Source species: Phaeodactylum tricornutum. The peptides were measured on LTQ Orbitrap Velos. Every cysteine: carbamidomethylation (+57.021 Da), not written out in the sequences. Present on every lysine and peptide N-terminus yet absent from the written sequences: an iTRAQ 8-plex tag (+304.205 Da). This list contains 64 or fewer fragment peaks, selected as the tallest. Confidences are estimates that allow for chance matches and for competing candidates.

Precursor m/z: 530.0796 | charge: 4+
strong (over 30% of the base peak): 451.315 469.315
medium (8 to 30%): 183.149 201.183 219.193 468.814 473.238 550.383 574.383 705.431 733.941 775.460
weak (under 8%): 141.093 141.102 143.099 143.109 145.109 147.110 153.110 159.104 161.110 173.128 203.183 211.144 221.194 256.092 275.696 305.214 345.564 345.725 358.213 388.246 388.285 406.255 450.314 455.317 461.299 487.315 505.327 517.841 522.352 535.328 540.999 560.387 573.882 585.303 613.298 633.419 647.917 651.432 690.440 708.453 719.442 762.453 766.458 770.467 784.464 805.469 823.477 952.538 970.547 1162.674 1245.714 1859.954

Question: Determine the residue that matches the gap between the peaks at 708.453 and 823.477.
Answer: Gap of 115.024 observed, consistent with residue mass 115.027 for aspartate (D).

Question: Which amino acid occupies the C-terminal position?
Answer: Lysine (K).

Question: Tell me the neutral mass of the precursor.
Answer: M = (m/z − 1.00728) × 4 = 2116.289 Da.

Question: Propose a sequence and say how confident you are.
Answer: TVKPLFDGTVK (0.99)

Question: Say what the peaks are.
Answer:
451.315,y1 +K
550.383,y2 +V
275.696,y2++
651.432,y3 +T
708.453,y4 +G
823.477,y5 +D
970.547,y6 +F
406.255,b1 +T
505.327,b2 +V
469.315,b3++ +K
517.841,b4++ +P
574.383,b5++ +L
647.917,b6++ +F
705.431,b7++ +D
733.941,b8++ +G
784.464,b9++ +T
633.419,y3-H2O
690.440,y4-H2O
345.725,y4-H2O++
805.469,y5-H2O
952.538,y6-H2O
1162.674,y8-H2O
487.315,b2-H2O
775.460,b9-H2O++
183.149,int(PL-CO)
211.144,int(PL)
358.213,int(PLF)
473.238,int(PLFD)
305.214,intact tag

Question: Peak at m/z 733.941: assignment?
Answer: m/z 733.941 is labelled b8++, which refers to the first 8 residues (TVKPLFDG), charge 2+.